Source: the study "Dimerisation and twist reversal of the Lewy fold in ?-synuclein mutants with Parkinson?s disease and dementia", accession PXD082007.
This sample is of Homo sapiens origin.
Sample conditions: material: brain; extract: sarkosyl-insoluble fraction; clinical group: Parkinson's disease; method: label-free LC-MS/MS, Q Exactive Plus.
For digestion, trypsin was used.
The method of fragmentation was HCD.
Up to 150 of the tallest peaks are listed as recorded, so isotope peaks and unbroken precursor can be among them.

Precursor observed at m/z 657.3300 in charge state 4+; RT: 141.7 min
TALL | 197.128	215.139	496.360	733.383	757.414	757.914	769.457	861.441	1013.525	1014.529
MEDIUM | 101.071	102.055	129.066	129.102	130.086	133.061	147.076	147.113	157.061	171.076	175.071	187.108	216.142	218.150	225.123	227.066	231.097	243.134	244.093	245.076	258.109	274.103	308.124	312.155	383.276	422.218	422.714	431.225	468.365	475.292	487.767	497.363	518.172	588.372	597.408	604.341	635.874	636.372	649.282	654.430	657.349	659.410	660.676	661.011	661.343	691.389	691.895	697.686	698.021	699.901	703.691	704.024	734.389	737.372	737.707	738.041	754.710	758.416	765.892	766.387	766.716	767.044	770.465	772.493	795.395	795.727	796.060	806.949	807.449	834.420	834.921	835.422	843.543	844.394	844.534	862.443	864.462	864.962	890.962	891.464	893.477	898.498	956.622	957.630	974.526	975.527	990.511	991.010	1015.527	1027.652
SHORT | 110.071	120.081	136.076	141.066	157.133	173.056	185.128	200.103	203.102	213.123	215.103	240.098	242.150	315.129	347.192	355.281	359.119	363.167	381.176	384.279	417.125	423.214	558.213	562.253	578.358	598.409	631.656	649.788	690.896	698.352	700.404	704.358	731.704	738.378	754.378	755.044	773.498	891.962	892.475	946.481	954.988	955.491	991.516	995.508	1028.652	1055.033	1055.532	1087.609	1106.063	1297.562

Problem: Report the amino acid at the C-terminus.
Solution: K = lysine.

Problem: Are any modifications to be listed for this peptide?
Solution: None.

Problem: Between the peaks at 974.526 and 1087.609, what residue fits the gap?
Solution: gap=113.083; residue=leucine or isoleucine (L/I); residue mass=113.084

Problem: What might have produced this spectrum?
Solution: ELSSTEAQLHDAQELLQEETRAK 99%

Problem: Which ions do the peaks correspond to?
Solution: 101.071 (immonium Q) | 102.055 (a1) | 110.071 (immonium H) | 129.102 (y1-H2O) | 130.086 (y1-NH3) | 147.076 (internal SS-CO) | 147.113 (y1) | 157.061 (internal SS-H2O) | 175.071 (internal SS) | 200.103 (internal AQ) | 203.102 (internal TE-CO) | 215.139 (a2) | 216.142 (a2 isotope) | 218.150 (y2) | 225.123 (b2-H2O) | 231.097 (internal TE) | 240.098 (internal QE-H2O) | 242.150 (internal QL) | 243.134 (b2) | 258.109 (internal QE) | 312.155 (b3-H2O) | 315.129 (internal DAQ) | 422.218 (y7-H2O++) | 422.714 (y7-NH3++) | 423.214 (y7-NH3++ isotope) | 431.225 (y7++) | 487.767 (y8++) | 604.341 (y5) | 660.676 (y17+++) | 661.011 (y17+++ isotope) | 661.343 (y17+++ 2nd isotope) | 703.691 (y18+++) | 704.024 (y18+++ isotope) | 704.358 (y18+++ 2nd isotope) | 733.383 (y6) | 734.389 (y6 isotope) | 737.372 (y19+++) | 737.707 (y19+++ isotope) | 738.041 (y19+++ 2nd isotope) | 738.378 (y19+++ 3rd isotope) | 765.892 (y13++) | 766.387 (y20+++) | 766.716 (y20+++ isotope) | 767.044 (y20+++ 2nd isotope) | 795.395 (y21+++) | 795.727 (y21+++ isotope) | 796.060 (y21+++ 2nd isotope) | 834.420 (y14++) | 834.921 (y14++ isotope) | 835.422 (y14++ 2nd isotope) | 861.441 (y7) | 862.443 (y7 isotope) | 890.962 (y15++) | 891.464 (y15++ isotope) | 891.962 (y15++ 2nd isotope) | 946.481 (y16-NH3++) | 954.988 (y16++) | 955.491 (y16++ isotope) | 974.526 (y8) | 975.527 (y8 isotope) | 990.511 (y17++) | 991.010 (y17++ isotope) | 991.516 (y17++ 2nd isotope) | 1055.033 (y18++) | 1055.532 (y18++ isotope) | 1087.609 (y9)
Apparently also in the isolation window: RIIITGDEDVDQDQALALAIKEAK [z=4] - 347.192 (y3) | 383.276 (b3) | 496.360 (b4) | 588.372 (y5) | 597.408 (b5) | 654.430 (b6) | 659.410 (y6) | 769.457 (b7) | 772.493 (y7) | 898.498 (b8) | 1013.525 (b9) | 1027.652 (y10)